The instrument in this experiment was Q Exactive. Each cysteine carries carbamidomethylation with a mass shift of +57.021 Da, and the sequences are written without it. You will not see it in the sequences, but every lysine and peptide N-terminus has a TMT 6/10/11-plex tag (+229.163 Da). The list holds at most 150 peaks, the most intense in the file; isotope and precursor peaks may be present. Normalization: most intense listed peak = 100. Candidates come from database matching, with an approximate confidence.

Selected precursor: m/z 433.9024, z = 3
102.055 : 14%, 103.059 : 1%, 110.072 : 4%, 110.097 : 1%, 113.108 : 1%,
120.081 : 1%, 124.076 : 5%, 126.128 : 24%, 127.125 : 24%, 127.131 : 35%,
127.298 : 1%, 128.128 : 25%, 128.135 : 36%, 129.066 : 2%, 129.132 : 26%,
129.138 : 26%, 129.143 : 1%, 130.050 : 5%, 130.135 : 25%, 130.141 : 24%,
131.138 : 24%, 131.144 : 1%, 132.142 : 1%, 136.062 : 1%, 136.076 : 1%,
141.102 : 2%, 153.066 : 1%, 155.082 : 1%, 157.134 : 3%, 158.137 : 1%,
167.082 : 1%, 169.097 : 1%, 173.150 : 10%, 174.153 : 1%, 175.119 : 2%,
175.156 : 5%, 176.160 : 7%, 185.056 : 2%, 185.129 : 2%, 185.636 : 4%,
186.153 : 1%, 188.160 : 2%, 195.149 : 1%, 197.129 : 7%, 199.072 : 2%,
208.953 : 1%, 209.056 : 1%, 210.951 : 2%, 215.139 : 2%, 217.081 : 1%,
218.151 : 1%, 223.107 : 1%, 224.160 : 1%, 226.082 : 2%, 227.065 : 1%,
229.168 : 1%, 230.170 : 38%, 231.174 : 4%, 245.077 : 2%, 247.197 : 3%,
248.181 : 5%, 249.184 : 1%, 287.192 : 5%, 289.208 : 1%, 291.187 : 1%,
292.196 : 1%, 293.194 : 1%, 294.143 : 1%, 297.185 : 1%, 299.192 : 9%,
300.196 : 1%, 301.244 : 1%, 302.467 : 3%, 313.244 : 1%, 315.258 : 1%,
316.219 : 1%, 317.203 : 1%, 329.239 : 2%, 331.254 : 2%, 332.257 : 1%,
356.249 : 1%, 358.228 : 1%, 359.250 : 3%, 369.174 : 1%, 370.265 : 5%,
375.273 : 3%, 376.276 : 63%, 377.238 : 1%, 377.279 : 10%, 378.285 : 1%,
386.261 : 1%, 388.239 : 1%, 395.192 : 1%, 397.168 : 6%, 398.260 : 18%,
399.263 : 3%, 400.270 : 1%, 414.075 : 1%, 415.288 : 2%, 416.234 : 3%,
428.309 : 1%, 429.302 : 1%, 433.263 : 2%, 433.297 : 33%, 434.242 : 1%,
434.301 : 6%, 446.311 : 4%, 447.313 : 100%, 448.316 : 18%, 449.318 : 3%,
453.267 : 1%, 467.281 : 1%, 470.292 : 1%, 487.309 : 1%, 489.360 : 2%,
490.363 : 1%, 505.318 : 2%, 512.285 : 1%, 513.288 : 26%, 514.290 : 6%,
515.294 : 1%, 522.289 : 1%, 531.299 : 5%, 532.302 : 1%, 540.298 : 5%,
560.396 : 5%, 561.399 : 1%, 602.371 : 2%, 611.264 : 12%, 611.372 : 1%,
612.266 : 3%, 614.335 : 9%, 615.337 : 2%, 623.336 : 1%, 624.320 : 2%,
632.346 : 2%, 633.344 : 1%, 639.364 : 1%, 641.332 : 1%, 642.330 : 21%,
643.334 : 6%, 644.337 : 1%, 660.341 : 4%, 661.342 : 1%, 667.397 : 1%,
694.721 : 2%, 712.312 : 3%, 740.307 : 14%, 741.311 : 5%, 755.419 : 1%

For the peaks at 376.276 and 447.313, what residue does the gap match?
The difference is 71.037, which corresponds to alanine (A), residue mass 71.037.

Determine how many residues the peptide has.
It has 7 residues.

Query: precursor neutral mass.
1298.685 Da, the result of (m/z minus 1.00728) times 3.

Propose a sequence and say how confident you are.
S(+79.97)VDEIAK (99%)

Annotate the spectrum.
| m/z | ion |
|---|---|
| 102.06 | E immonium |
| 103.06 | E immonium 13C |
| 126.13 | reporter |
| 127.13 | reporter |
| 127.13 | reporter |
| 128.13 | reporter |
| 128.14 | reporter |
| 129.13 | reporter |
| 129.14 | reporter |
| 129.14 | reporter |
| 130.14 | reporter |
| 130.14 | reporter |
| 131.14 | reporter |
| 131.14 | reporter |
| 132.14 | reporter 13C |
| 157.13 | internal-IA-CO |
| 158.14 | internal-IA-CO 13C |
| 185.13 | internal-IA |
| 217.08 | internal-DE-CO |
| 224.16 | y2^2 |
| 227.07 | internal-DE-H2O |
| 230.17 | cleaved tag |
| 231.17 | cleaved tag 13C |
| 245.08 | internal-DE |
| 359.25 | y1-NH3 |
| 369.17 | a1 |
| 376.28 | y1 |
| 377.28 | y1 13C |
| 378.29 | y1 13C2 |
| 397.17 | b1 |
| 398.26 | b2-H3PO4 |
| 399.26 | b2-H3PO4 13C |
| 400.27 | b2-H3PO4 13C2 |
| 429.30 | y2-H2O |
| 447.31 | y2 |
| 448.32 | y2 13C |
| 449.32 | y2 13C2 |
| 513.29 | b3-H3PO4 |
| 514.29 | b3-H3PO4 13C |
| 515.29 | b3-H3PO4 13C2 |
| 560.40 | y3 |
| 561.40 | y3 13C |
| 611.26 | b3 |
| 612.27 | b3 13C |
| 642.33 | b4-H3PO4 |
| 643.33 | b4-H3PO4 13C |
| 644.34 | b4-H3PO4 13C2 |
| 712.31 | a4 |
| 740.31 | b4 |
| 741.31 | b4 13C |
| 755.42 | b5-H3PO4 |

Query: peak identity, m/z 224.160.
The m/z 224.160 peak is y2^2, meaning the last 2 residues (AK), charge 2+.